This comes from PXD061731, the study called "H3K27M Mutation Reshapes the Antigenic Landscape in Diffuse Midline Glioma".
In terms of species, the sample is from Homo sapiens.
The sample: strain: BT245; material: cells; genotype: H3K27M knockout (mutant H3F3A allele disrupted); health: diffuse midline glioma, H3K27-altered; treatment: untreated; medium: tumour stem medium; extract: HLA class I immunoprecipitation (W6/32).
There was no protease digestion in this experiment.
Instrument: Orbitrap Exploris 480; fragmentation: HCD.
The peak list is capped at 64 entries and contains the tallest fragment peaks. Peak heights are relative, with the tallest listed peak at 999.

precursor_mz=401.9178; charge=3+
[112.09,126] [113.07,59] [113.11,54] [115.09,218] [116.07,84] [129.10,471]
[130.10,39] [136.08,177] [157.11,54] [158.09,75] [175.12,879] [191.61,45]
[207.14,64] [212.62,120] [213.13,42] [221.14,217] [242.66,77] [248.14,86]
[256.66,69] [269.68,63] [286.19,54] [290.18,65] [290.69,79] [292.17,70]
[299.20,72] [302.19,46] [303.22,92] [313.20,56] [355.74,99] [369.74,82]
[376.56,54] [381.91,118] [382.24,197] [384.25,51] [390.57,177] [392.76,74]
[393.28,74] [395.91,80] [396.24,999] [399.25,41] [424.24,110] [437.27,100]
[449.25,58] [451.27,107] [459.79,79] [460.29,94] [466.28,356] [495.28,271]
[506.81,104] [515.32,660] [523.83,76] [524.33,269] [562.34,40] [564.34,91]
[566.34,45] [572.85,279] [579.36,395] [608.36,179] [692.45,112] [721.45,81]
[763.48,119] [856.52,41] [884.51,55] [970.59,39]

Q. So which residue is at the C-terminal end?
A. Arginine, i.e. R.

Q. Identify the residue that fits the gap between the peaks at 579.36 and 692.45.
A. The match is leucine or isoleucine (L/I): gap 113.09, residue mass 113.08.

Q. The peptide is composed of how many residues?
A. Residue count: 9.

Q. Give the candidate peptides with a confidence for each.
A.
1. RQRAILYKR, 90%

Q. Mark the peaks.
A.
imm(R-NH3)	112.09
imm(Y)	136.08
y1-H2O	157.11
y1-NH3	158.09
y1	175.12
b3-NH3^2	212.62
b3^2	221.14
b4-NH3^2	248.14
b4^2	256.66
y2-NH3	286.19
y4^2	290.18
int YK	292.17
y2	303.22
b5^2	313.20
b6^2	369.74
prec-H2O^3	395.91
prec-NH3^3	396.24
b3-NH3	424.24
y3-NH3	449.25
b7^2	451.27
y3	466.28
b4-NH3	495.28
b8-NH3^2	506.81
b8^2	515.32
y8^2	524.33
y4-NH3	562.34
y4	579.36
b5-NH3	608.36
y5	692.45
b6-NH3	721.45
y6	763.48
b7-NH3	884.51

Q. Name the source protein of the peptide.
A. Large ribosomal subunit protein eL8 (RPL7A, P62424), residues 65 to 73.

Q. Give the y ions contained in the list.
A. y1, y2, y3, y4, y5, y6 and y8.